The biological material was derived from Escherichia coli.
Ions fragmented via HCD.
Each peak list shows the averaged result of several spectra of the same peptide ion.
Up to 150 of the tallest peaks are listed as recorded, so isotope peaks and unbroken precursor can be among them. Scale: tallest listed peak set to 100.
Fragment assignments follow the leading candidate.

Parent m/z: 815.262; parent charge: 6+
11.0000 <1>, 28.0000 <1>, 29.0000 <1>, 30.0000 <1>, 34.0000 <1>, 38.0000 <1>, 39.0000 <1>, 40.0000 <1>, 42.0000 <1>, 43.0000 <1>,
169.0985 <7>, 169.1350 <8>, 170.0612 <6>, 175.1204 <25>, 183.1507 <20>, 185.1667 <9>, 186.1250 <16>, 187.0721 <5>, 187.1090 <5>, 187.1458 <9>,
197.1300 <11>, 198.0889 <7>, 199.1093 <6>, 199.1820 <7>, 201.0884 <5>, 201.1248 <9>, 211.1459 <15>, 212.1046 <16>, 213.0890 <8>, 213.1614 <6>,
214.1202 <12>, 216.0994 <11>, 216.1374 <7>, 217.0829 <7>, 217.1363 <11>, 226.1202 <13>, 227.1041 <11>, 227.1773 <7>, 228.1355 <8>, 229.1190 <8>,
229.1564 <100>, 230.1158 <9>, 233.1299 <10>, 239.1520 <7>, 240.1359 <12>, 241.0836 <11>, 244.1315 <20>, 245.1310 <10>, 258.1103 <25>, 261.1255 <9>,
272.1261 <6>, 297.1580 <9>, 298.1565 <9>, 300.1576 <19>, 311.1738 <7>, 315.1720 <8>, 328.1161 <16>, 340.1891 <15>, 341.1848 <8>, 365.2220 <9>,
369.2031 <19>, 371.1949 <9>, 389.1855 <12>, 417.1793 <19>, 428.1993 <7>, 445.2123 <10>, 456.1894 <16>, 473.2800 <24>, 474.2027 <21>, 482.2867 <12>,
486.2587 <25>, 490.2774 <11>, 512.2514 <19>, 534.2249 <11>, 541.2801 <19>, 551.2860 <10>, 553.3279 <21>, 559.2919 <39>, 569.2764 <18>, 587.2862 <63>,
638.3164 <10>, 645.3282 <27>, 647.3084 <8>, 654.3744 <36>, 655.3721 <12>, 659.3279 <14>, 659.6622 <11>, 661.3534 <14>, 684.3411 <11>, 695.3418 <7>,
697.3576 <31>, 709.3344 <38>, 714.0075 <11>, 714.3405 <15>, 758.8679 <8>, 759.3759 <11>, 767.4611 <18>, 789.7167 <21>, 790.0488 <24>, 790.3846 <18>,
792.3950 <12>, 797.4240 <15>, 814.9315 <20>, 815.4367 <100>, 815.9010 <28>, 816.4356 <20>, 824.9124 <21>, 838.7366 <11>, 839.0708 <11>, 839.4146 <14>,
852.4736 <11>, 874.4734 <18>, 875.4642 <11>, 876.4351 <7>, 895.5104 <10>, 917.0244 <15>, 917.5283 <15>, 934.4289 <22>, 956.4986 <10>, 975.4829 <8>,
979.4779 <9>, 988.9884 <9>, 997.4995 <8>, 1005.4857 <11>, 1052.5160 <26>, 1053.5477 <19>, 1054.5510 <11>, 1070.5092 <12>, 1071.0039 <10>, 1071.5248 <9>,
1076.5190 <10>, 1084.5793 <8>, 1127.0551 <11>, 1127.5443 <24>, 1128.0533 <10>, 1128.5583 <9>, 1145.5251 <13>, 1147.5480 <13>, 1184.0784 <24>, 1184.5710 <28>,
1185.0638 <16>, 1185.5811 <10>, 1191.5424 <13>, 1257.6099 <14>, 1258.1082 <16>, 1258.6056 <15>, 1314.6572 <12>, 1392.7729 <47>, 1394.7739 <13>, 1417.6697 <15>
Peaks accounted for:
175.1204: y1
233.1299: y4-NH3^2
272.1261: int(EAA)
297.1580: int(VNT-H2O)
298.1565: b2-NH3
315.1720: int(VNT)
340.1891: int(PEL)
369.2031: y3
482.2867: y4
553.3279: y5
647.3084: b19^3
654.3744: y6
655.3721: y6+i
714.0075: b21^3
714.3405: b21^3+i
758.8679: b14^2
759.3759: b14^2+i
767.4611: y7
789.7167: b23^3
790.0488: b23^3+i
790.3846: b23^3+2i
838.7366: b24^3
839.0708: b24^3+i
839.4146: b24^3+2i
895.5104: y8
917.0244: y17^2
917.5283: y17^2+i
1070.5092: b21^2
1071.0039: b21^2+i
1127.0551: b22^2
1127.5443: b22^2+i
1128.0533: b22^2+2i
1128.5583: b22^2+3i
1184.0784: b23^2
1184.5710: b23^2+i
1185.0638: b23^2+2i
1185.5811: b23^2+3i
1257.6099: b24^2
1258.1082: b24^2+i
1258.6056: b24^2+2i
1392.7729: y13
Interpretation: WKM[+15.9949]DGNKQEAALGAGAAHSEALNFIVNTILAQKPELSAQLTAIGHR [0.85]
Modified residues: oxidation on M3 | Chemical formula: C214H345N63O66S | Backbone bonds with an ion: 15 of 45 | Protein: Acetate kinase (ackA, P0A6A3) | Protein positions: 46-91 | Residues the ladder does not order: W1-A14, G15-S19, E20-A21, I25-I29, L30-K33, P34-A38, G44-H45